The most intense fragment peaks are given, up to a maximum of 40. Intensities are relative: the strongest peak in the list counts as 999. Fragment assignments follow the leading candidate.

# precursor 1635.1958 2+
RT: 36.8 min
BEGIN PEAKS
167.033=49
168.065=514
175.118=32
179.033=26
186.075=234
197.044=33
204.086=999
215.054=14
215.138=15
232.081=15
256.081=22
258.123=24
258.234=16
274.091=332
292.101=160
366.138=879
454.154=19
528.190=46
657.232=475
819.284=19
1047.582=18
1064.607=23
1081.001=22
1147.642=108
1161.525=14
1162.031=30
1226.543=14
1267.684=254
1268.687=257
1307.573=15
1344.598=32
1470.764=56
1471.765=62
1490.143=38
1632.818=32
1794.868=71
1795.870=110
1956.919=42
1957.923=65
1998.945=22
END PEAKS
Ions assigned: y1 175.118, b2 215.138, oxonium HexNAc-2H2O 168.065, oxonium HexNAc-H2O 186.075, oxonium HexNAc 204.086, oxonium NeuAc-H2O 274.091, oxonium NeuAc 292.101, oxonium HexHexNAc 366.138, oxonium Hex2HexNAc 528.190, oxonium HexHexNAcNeuAc 657.232, Y0 1064.607, Y1 1267.684, Y2 1470.764, Y3 1632.818, Y4 1794.868, Y5 1956.919, Y1 isotope 1268.687, Y2 isotope 1471.765, Y4 isotope 1795.870, Y5 isotope 1957.923
Sequences that fit:
#1 TLTLFN(HexNAc4Hex5NeuAc2)VTR, probability 0.90
PTMs: an N-glycan of composition HexNAc4Hex5NeuAc2 on N6
Molecular formula: C132H217N19O75
Monoisotopic mass: 3268.3750 Da
Backbone bonds with an ion: 2 of 8
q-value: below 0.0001
Measured neutral mass: 3268.377 Da
Residues the ladder does not order: T1-L2, T3-T8

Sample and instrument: Cleavage enzyme: trypsin. The peptide ions were fragmented by HCD.